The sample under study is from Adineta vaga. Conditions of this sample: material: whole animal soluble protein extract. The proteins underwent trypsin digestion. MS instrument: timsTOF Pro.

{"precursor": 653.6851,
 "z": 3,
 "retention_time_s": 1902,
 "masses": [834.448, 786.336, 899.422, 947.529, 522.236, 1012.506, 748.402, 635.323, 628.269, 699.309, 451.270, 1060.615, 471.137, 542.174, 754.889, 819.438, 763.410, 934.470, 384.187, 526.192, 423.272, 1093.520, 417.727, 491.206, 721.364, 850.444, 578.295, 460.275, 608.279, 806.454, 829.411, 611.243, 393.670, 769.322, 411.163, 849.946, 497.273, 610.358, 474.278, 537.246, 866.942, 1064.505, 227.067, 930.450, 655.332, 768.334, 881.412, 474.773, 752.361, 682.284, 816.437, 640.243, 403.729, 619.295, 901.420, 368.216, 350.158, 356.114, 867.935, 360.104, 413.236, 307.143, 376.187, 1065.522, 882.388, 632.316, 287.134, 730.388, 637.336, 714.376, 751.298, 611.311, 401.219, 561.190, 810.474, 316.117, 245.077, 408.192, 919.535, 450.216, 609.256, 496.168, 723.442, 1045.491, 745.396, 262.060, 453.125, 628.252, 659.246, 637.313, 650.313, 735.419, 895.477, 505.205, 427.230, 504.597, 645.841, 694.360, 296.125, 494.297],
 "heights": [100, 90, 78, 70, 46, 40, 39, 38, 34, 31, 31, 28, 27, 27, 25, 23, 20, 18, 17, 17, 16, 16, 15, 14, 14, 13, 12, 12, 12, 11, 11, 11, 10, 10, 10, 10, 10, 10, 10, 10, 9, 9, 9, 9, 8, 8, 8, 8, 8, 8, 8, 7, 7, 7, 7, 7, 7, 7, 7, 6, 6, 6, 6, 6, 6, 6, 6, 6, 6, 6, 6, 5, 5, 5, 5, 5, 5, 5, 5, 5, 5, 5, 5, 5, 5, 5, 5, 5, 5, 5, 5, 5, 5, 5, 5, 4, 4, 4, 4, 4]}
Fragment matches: 376.187 = y3 +DGK(cam); 491.206 = y4 +D; 628.269 = y5 +H; 699.309 = y6 +A; 350.158 = y6^2; 786.336 = y7 +S; 393.670 = y7^2; 899.422 = y8 +I; 450.216 = y8^2; 1012.506 = y9 +I; 754.889 = y14^2; 866.942 = y16^2 +SH; 578.295 = y16^3; 451.270 = b4; 763.410 = b7 +PSQ; 834.448 = b8 +A; 417.727 = b8^2; 947.529 = b9 +I; 1060.615 = b10 +I; 849.946 = b16^2; 611.243 = y5-NH3; 682.284 = y6-NH3; 768.334 = y7-H2O; 769.322 = y7-NH3; 881.412 = y8-H2O; 882.388 = y8-NH3; 745.396 = b7-H2O; 816.437 = b8-H2O; 423.272 = a4; 735.419 = a7; 806.454 = a8; 919.535 = a9; 287.134 = int SQA; 384.187 = int PSQA; 411.163 = int SAHD; 497.273 = int PSQAI; 610.358 = int PSQAII; 850.444 = b16^2 isotope
Proposed sequence: IISHPSQAIIISAHDDGK(cam)
Posterior probability: 0.60
Not ruled out: IISHPSQAIIISAHDD(cam)GK (confidence 0.10); something unlisted (confidence 0.30)
Too few site-determining ions to place the modification firmly.